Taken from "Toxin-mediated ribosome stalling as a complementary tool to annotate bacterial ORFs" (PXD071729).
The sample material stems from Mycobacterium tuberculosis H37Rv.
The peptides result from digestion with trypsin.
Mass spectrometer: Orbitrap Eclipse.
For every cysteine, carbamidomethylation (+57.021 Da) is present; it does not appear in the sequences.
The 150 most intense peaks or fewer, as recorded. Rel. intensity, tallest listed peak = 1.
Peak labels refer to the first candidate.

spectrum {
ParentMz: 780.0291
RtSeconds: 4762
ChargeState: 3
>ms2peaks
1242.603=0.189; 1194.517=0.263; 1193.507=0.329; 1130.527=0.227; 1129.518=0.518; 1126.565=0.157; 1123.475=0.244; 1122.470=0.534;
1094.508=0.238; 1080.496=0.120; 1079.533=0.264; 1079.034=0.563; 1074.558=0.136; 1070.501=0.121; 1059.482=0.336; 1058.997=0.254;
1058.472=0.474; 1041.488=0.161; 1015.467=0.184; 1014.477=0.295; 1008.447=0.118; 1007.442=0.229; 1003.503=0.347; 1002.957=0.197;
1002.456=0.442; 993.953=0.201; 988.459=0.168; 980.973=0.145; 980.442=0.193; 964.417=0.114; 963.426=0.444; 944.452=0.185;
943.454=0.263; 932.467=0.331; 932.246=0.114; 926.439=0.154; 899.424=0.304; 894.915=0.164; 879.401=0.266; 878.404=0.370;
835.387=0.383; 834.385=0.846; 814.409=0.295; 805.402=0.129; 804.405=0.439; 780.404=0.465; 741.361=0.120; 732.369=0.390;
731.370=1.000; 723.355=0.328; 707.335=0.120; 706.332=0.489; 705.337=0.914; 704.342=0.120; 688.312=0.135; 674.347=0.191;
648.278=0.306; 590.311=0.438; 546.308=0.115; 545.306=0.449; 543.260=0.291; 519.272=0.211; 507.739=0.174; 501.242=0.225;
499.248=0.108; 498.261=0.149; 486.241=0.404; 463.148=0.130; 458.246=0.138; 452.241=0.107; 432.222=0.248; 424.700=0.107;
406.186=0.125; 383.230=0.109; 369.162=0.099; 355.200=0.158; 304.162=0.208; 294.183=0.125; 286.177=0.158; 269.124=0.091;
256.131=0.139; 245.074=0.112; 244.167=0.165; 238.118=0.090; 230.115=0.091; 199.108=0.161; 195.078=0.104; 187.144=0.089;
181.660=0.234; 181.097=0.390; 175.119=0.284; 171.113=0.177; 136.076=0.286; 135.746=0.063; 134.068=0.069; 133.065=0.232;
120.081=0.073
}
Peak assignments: imm Y 136.076, y1 175.119, internal PSA-H2O 238.118, internal PSA 256.131, internal TLA 286.177, y2 304.162, internal PSAV 355.200, b4-H2O 369.162, internal PTLA 383.230, y3 432.222, a5 458.246, internal ADEM[Oxidation] 463.148, b5 486.241, b6 543.260, y4 545.306, y4 isotope 546.308, y5 674.347, b7-H2O 688.312, y6 731.370, y6 isotope 732.369, y7-CH4SO 814.409, b8 834.385, b8 isotope 835.387, y7 878.404, y7 isotope 879.401, y8-CH4SO 943.454, y8-CH4SO isotope 944.452, y8 1007.442, y8 isotope 1008.447, b10-H2O 1014.477, b10-NH3 1015.467, y9-CH4SO 1058.472, y9-CH4SO isotope 1059.482, y9 1122.470, y9 isotope 1123.475, y10-CH4SO 1129.518, y10-CH4SO isotope 1130.527, y10 1193.507, y10 isotope 1194.517, y11-CH4SO 1242.603
Peptide: MPSAVGYQPTLADEM[Oxidation]GELQER (99%)
Mods: oxidation on M15
Calculated monoisotopic mass: 2337.0617 Da
Backbone bonds with an ion: 13 of 20
From protein: ATP synthase subunit beta (atpD, P9WPU5)
Position in protein: 284-304
Protein's organism: Mycobacterium tuberculosis
Observed mass: 2337.065 Da
Apparently also in the isolation window: RSEAGM[Oxidation]VTDPVTCRPDNTLAQVDALCAR, 4+, precursor 780.62. Ions: y3 406.186, b5 501.242, y4 519.272, y5 590.311, b6 648.278, y6 705.337, y7 804.405, y8 932.467, b9 963.426, y9 1003.503